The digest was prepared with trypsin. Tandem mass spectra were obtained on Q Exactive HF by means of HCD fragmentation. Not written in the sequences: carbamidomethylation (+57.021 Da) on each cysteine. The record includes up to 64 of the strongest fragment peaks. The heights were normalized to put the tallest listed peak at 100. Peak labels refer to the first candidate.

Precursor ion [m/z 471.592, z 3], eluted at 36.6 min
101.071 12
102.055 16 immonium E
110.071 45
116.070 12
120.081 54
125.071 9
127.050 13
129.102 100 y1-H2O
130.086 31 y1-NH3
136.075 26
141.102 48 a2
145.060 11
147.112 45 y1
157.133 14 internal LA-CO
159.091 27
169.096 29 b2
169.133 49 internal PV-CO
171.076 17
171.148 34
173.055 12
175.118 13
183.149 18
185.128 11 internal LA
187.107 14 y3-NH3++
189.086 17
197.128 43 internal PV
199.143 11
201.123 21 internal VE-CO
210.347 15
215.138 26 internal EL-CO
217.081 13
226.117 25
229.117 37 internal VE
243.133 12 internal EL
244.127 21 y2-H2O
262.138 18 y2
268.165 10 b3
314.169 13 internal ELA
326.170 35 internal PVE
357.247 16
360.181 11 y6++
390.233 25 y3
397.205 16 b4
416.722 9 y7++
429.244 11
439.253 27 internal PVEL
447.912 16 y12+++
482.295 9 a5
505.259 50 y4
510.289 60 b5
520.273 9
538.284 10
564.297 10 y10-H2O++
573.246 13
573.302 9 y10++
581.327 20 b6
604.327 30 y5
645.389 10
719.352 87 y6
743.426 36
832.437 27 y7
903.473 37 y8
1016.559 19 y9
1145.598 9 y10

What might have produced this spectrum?
APVELAIDVDKDK (high)